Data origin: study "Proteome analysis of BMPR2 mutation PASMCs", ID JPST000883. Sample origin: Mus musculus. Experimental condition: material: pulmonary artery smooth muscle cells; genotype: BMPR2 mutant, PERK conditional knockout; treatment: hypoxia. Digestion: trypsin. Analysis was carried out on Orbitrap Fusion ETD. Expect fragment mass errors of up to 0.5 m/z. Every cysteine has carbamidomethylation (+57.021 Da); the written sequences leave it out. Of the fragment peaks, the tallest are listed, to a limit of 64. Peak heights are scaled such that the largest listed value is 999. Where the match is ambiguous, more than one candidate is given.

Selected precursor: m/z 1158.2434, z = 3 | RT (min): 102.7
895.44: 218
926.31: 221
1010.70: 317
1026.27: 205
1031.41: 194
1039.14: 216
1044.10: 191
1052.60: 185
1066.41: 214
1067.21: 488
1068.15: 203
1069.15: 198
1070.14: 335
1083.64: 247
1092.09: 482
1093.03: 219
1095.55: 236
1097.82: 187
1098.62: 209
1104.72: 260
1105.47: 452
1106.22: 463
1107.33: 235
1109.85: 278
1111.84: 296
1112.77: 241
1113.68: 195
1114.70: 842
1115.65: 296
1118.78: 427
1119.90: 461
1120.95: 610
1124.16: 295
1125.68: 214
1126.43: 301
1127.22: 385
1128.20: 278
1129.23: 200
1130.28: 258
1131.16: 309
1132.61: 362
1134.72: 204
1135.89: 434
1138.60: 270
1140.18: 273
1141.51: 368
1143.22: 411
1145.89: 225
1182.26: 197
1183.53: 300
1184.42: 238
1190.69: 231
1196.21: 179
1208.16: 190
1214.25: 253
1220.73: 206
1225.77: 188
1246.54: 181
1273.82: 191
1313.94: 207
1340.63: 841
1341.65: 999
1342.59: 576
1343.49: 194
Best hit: DVESDSAKQFLLAAEAIDDIPFGITSNSGVFSK via the M+1 peak 30%; alternatively another sequence or form 70%
Measured neutral mass: 3471.708 Da (M+1 peak)
Annotation:
  1340.63 y13+
  1119.90 y32+++
  1070.14 y21++
  1126.43 y22++
  1183.53 y23++
  926.31 y9+
  1273.82 b24++